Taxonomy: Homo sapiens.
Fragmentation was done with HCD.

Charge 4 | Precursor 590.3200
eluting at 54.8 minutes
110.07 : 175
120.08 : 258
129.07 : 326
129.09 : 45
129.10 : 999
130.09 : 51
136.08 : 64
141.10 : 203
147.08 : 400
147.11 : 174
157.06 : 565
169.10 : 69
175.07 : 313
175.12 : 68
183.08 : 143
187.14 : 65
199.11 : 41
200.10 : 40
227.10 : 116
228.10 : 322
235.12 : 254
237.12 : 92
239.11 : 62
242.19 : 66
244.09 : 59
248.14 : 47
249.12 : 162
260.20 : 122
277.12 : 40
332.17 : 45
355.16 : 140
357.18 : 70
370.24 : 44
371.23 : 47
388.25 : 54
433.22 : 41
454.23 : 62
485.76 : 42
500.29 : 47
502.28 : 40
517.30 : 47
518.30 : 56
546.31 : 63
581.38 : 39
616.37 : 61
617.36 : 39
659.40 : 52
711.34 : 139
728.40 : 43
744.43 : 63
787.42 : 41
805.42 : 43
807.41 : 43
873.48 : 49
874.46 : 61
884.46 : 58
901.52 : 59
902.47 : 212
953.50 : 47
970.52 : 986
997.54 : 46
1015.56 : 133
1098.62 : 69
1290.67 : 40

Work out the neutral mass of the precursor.
First m/z − 1.00728, then × 4: 2357.251 Da.

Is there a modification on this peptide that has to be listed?
Nope.

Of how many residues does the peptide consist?
21 residues in total.

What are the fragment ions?
110.07	Imm-H
129.10	y1-H2O
130.09	y1-NH3
141.10	int AP-CO
147.08	a2
147.11	y1
157.06	b2-H2O
169.10	int AP
175.07	b2
199.11	int PE-CO
227.10	int PE
228.10	b3-H2O
235.12	int PH
239.11	int HT
242.19	y2-H2O
244.09	int NE
260.20	y2
355.16	int PEQ
357.18	int LNE
370.24	y3-H2O
371.23	y3-NH3
388.25	y3
454.23	int PEQV
485.76	y8 2+
517.30	y4
616.37	y5
744.43	y6
953.50	y8-NH3
970.52	y8
1098.62	y9

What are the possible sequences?
SSAPPHTILNELKPEQVEQLK, probability 99%